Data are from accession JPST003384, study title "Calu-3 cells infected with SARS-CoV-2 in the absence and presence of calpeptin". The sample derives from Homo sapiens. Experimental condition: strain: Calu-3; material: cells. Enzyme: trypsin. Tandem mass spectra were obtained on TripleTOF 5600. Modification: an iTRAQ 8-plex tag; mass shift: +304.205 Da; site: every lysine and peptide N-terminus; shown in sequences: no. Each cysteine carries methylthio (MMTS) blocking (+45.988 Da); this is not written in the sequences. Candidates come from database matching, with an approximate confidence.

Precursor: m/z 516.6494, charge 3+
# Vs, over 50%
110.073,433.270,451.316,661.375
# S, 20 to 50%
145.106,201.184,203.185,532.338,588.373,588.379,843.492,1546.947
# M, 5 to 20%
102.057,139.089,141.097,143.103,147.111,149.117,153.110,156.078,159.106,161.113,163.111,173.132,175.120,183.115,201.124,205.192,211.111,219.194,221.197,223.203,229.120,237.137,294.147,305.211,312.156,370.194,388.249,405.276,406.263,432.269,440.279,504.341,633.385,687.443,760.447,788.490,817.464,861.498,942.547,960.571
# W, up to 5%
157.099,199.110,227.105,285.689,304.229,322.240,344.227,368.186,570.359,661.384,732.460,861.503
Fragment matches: 451.316 = y1, 588.379 = y2, 687.443 = y3, 344.227 = y3++, 788.490 = y4, 433.270 = b1, 532.338 = b2, 661.384 = b3, 760.447 = b4, 861.498 = b5, 960.571 = b6, 843.492 = b5-H2O, 942.547 = b6-H2O, 405.276 = a1, 504.341 = a2, 633.385 = a3, 201.124 = int(VT), 110.073 = imm H, 305.211 = cleaved tag
Matches:
- QVEVTVHK 0.99
Modified residues: only the fixed ones
Elemental formula: C55[13C]14H118N18[15N]2O19
Theoretical neutral mass: 1546.9293 Da
Bond coverage: 7 of 7
Residues the ladder does not order: none